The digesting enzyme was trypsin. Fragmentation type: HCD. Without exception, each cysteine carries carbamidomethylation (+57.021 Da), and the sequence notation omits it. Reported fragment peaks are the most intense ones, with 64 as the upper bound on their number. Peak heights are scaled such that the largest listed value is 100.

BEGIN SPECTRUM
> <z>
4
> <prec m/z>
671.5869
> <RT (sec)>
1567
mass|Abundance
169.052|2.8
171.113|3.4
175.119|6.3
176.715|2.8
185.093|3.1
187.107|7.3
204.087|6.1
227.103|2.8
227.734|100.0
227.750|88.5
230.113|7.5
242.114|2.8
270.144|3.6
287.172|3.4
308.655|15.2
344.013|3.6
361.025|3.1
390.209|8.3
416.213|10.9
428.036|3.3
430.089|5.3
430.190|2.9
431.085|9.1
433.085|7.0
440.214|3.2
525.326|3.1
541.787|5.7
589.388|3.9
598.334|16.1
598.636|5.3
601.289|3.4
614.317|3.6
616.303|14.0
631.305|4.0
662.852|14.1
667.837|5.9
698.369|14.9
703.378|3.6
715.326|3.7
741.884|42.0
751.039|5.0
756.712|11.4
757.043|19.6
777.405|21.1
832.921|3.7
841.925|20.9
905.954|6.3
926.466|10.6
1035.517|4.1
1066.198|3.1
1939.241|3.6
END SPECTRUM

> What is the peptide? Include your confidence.
VSTQPTTGTQEASAELRPAAAPESGAR (secure, 99%)

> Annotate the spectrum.
y1 at 175.119 | y4 at 390.209 | y6 at 616.303 | y6²⁺ at 308.655 | y10 at 926.466 | y11²⁺ at 541.787 | y12²⁺ at 598.334 | y13²⁺ at 662.852 | y14²⁺ at 698.369 | y15²⁺ at 741.884 | y16²⁺ at 777.405 | y17²⁺ at 841.925 | y18²⁺ at 905.954 | y21²⁺ at 1035.517 | y23³⁺ at 756.712 | b2 at 187.107 | b4 at 416.213 | b6 at 614.317 | y17-H2O²⁺ at 832.921 | b3-H2O at 270.144 | int. PE at 227.103 | int. TQ at 230.113 | int. TQEA at 430.190 | y23³⁺ M+1 at 757.043